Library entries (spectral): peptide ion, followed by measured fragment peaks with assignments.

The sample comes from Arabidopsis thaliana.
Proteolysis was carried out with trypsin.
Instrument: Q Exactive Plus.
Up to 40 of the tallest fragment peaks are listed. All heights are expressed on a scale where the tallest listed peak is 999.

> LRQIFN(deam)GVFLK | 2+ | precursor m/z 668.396
110.071 68
120.080 999 F immonium
129.103 543 y1-H2O
130.087 359 y1-NH3
136.076 207
143.118 90
147.112 681 y1
171.112 99
175.120 166
181.096 66
187.143 120
201.122 91
215.137 62
233.165 139 internal-IF-CO
240.133 165
242.187 75 y2-H2O
244.166 60
253.164 92 b2-NH3
258.146 89
260.196 335 y2
261.159 90 internal-IF
270.192 55 b2
407.265 186 y3
563.352 145 y5
658.403 103 b5
678.385 85 y6
731.409 55
773.425 403 b6
795.452 76
817.432 182
818.450 75
830.441 193 b7
831.471 80
901.540 111
929.515 398 b8
931.528 76
1048.591 127 a9
1076.584 356 b9
1161.667 109 a10
1189.658 145 b10
Reliability: almost certain, 99%